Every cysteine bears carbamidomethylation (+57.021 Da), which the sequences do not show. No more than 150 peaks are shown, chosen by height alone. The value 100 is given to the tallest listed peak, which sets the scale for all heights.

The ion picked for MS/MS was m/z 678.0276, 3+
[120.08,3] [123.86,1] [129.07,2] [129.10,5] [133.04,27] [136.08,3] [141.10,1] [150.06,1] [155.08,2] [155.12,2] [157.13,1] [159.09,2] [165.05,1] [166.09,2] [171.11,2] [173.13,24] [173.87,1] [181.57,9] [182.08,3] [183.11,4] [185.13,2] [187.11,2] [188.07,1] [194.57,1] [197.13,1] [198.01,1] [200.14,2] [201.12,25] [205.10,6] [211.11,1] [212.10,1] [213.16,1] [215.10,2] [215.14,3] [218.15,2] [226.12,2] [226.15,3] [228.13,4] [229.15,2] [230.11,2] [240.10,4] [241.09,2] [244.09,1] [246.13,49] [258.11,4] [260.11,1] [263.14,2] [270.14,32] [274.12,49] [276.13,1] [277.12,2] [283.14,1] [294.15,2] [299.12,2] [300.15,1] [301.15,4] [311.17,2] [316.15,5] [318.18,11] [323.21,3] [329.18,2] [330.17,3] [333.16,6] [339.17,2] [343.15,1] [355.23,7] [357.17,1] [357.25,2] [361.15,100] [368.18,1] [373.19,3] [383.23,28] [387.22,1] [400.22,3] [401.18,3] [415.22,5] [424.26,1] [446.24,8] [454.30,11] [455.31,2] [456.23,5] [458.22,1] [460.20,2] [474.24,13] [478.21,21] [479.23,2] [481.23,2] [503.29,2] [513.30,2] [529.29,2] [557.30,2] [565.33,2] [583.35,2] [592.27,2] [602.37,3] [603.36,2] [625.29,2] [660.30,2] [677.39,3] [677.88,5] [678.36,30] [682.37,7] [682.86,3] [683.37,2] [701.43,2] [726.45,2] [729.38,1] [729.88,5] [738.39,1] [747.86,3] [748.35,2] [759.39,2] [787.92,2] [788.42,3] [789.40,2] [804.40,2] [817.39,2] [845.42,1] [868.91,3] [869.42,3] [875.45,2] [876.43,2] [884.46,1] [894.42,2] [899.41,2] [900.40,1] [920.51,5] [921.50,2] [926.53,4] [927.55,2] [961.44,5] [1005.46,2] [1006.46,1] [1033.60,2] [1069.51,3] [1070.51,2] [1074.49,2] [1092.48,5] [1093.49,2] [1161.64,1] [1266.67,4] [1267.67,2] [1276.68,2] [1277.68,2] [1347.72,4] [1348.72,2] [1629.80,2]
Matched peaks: b2 = 201.12, a2 = 173.13, y4 = 454.30, y13-NH3++ = 729.88, y8 = 920.51, b2-H2O = 183.11, y12 = 1347.72, y14++ isotope = 788.42, b3 = 330.17, y12 isotope = 1348.72, y11 = 1276.68, y14++ = 787.92, y11 isotope = 1277.68, y9 = 1033.60, b5 = 557.30, y3 = 357.25, y5 = 583.35, y5-H2O = 565.33, y13++ = 738.39, y10 = 1161.64, b4 = 458.22, y13-H2O++ = 729.38
Call: SLEQVQADQISLHEPPKL
ID confidence: 90%
Competing matches: none found
Modifications: none; Elemental formula: C89H146N24O30; Matched intensity: 14%; Bond coverage: 12 of 17; Species: Homo sapiens; Observed mass: 2031.061 Da; Residues whose order the peaks leave open: S1-L2, S11-H13, P16-L18

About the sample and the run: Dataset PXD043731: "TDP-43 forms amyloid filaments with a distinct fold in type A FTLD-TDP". organism=Homo sapiens. The digesting enzyme was chymotrypsin. Mass spectrometer Orbitrap Eclipse, fragmentation HCD.